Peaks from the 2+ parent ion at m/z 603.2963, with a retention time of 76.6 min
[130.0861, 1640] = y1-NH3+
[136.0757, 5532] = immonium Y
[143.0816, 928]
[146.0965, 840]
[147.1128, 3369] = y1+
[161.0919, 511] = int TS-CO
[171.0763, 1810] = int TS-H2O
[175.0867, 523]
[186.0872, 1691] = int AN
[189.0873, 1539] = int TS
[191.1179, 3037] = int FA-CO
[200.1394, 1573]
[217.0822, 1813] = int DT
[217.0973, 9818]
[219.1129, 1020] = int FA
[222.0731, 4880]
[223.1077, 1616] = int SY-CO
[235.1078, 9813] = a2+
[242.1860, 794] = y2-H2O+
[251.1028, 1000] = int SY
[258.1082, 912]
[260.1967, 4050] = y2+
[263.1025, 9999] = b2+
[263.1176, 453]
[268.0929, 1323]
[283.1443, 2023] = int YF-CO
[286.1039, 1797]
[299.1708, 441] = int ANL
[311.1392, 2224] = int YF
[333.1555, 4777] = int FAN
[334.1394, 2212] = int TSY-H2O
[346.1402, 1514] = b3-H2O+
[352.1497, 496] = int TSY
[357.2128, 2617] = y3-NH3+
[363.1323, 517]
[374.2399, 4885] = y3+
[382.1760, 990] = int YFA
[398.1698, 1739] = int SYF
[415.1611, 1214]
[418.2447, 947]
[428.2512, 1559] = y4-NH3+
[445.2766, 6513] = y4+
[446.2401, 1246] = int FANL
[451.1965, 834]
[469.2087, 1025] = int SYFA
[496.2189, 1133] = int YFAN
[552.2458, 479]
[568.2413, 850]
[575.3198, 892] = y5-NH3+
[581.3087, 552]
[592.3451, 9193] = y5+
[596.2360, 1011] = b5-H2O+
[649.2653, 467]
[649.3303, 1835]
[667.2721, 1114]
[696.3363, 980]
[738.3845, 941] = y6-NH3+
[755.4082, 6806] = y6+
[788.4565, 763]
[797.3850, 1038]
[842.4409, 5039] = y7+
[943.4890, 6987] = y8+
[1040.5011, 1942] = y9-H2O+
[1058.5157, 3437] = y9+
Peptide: FDTSYFANLK
Estimated confidence: 99%
Close rivals: -
Molecular formula: C57H80N12O17; Precursor error: +1.3 ppm; Intensity explained: 78%; Bonds covered: 9 of 9; From protein: peroxidase (KK1_022958, A0A151T0N8); Measured neutral mass: 1204.578 Da; Order taken from the database: none

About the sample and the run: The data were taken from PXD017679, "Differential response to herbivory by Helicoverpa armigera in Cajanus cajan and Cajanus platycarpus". Sample species: Cajanus cajan. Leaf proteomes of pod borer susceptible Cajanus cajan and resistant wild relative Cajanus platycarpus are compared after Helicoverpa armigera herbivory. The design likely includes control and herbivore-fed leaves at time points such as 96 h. Sample conditions: material: leaf. The protease used was trypsin. Instrument | Q Exactive HF.